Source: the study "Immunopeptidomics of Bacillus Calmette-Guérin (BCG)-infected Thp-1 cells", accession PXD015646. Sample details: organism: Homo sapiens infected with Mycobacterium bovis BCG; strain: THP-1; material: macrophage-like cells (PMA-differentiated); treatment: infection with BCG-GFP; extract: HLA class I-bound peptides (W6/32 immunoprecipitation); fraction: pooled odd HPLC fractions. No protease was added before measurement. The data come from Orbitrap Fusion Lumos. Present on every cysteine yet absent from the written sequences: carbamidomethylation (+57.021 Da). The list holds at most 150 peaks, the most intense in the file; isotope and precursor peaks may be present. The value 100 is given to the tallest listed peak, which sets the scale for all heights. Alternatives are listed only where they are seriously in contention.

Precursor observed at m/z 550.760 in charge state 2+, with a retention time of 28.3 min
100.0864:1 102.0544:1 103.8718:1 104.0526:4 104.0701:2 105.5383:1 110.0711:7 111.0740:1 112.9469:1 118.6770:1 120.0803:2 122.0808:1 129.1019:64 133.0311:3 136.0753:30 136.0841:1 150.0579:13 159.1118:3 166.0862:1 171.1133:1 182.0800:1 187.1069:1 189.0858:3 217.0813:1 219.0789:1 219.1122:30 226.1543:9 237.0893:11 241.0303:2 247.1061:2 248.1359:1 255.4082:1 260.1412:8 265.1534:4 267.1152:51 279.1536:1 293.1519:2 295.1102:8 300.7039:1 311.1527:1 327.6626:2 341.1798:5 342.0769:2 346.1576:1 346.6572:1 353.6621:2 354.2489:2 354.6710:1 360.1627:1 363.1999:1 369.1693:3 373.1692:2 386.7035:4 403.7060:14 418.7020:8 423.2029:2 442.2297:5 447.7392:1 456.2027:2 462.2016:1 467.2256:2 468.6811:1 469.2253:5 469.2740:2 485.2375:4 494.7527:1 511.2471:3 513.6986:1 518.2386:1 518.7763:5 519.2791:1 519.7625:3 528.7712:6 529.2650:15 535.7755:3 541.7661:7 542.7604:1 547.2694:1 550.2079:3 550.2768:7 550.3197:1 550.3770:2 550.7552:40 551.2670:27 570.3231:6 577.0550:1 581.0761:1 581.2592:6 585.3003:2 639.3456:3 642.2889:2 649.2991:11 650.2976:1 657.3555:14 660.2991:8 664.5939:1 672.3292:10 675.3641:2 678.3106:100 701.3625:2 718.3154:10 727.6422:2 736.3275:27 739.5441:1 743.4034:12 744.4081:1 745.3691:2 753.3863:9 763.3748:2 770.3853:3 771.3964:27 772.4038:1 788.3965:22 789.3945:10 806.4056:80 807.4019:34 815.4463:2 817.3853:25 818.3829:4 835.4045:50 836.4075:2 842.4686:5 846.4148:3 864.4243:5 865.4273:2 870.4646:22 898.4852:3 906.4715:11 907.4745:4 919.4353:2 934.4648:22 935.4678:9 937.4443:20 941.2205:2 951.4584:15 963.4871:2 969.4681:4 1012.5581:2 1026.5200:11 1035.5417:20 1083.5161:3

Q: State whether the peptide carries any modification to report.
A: The answer is no.

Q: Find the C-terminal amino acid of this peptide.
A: M, that is, methionine.

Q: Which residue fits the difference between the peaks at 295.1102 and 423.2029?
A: The spacing comes out at 128.0927. That corresponds to lysine (K), residue mass 128.0950.

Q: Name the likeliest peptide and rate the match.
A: YMKPKDTSM (0.99)

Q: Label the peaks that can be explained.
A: 104.0526 -> Imm-M | 136.0753 -> Imm-Y | 150.0579 -> y1 | 189.0858 -> internal TS | 217.0813 -> internal DT | 219.0789 -> y2-H2O | 226.1543 -> internal KP | 237.0893 -> y2 | 260.1412 -> internal MK | 267.1152 -> a2 | 295.1102 -> b2 | 341.1798 -> internal PKD | 354.2489 -> internal KPK | 403.7060 -> y7++ | 423.2029 -> b3 | 442.2297 -> internal PKDT | 467.2256 -> b8-H2O++ | 469.2253 -> y8++ | 469.2740 -> internal KPKD | 550.7552 -> precursor++ | 581.2592 -> y5 | 660.2991 -> y6-H2O | 678.3106 -> y6 | 745.3691 -> b6-H2O | 763.3748 -> b6 | 788.3965 -> y7-H2O | 789.3945 -> y7-H2O isotope | 806.4056 -> y7 | 807.4019 -> y7 isotope | 846.4148 -> b7-H2O | 864.4243 -> b7 | 865.4273 -> b7 isotope | 919.4353 -> y8-H2O | 937.4443 -> y8 | 951.4584 -> b8

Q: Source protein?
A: E3 ubiquitin-protein ligase RNF113A (RNF113A, O15541, Homo sapiens), residues 162 to 170.

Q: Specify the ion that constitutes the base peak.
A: You are looking at y6 at m/z 678.3106, which corresponds to the last 6 residues (PKDTSM), charge 1+.